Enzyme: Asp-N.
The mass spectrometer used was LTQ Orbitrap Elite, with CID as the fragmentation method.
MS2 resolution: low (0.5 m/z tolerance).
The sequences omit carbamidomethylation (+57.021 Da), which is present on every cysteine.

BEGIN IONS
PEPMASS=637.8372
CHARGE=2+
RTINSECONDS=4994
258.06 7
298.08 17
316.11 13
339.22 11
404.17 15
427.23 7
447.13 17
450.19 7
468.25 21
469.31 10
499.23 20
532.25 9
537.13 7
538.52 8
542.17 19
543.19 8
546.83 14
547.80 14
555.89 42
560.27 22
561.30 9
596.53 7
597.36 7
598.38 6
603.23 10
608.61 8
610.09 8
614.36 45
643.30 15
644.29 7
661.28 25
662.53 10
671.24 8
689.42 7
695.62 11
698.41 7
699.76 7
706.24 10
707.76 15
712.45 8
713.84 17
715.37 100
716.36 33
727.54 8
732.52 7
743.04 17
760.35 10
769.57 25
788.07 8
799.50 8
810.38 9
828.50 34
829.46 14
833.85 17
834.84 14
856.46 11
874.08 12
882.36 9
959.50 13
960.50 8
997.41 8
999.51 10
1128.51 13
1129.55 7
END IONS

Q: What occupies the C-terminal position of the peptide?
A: The residue is glutamine (Q).

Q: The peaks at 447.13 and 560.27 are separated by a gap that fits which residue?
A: Subtraction gives 113.14, which matches the residue mass of leucine or isoleucine (L/I) (113.08).

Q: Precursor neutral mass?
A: 1273.660 Da = 2 × (m/z − 1.00728).

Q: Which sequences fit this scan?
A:
1. DSIMLTPLKEQ - secure

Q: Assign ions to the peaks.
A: 258.06 is y2-H2O; 298.08 is b3-H2O; 316.11 is b3; 404.17 is y3; 447.13 is b4; 499.23 is y4-H2O; 532.25 is a5; 542.17 is b5-H2O; 543.19 is b5-H2O 13C; 555.89 is b10-H2O 2+; 560.27 is b5; 561.30 is b5 13C; 614.36 is y5; 643.30 is b6-H2O; 661.28 is b6; 698.41 is y6-NH3; 715.37 is y6; 716.36 is y6 13C; 828.50 is y7; 829.46 is y7 13C; 959.50 is y8; 960.50 is y8 13C; 999.51 is b9; 1128.51 is b10; 1129.55 is b10 13C

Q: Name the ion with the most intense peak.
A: The m/z 715.37 peak is y6, meaning the last 6 residues (TPLKEQ), charge 1+.